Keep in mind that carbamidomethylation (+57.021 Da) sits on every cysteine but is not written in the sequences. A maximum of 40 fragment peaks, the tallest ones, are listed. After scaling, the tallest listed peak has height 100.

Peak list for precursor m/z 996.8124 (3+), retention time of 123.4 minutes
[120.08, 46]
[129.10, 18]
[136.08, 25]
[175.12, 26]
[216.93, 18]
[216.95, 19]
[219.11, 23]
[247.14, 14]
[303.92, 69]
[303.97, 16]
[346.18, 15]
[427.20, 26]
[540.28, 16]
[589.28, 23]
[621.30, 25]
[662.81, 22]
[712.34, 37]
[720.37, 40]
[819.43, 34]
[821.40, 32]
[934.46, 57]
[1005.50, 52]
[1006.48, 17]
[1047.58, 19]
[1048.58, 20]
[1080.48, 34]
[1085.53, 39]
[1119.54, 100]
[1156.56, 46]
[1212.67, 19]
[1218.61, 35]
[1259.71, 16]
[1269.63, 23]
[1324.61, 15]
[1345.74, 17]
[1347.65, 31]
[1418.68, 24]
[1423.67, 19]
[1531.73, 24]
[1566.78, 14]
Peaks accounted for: 175.12 = y1 +R; 621.30 = y4 +DW[+31.9898]I; 720.37 = y5 +V; 819.43 = y6 +V; 934.46 = y7 +D; 1005.50 = y8 +A; 1119.54 = y9 +N; 1218.61 = y10 +V; 1347.65 = y11 +E; 1418.68 = y12 +A; 1080.48 = b10; 589.28 = b11^2+ +P; 1324.61 = b12 +F; 662.81 = b12^2+; 1423.67 = b13 +V; 712.34 = b13^2+; 821.40 = b15^2+ +FA; 219.11 = int. FA; 247.14 = int. FV; 120.08 = imm(F); 136.08 = imm(Y)
Matches:
1. EGDLSTKYDAPFVFAEVNADVVDW[+31.9898]IR (85%)
Mods: dioxidation on W24 | Molecular formula: C135H198N32O45 | Calculated monoisotopic mass: 2987.4189 Da | Error: -1.2 ppm | Matched intensity: 61% | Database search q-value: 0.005 | Protein's organism: Mus musculus | Measured neutral mass: 2987.415 Da

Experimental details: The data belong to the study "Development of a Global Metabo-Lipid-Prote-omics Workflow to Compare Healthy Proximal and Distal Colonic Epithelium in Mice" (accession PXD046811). The analysed material came from Mus musculus. Sample details: genotype: wild type; health: healthy. Protein cleavage by trypsin. The instrument was Q Exactive HF-X, and the fragmentation method was HCD.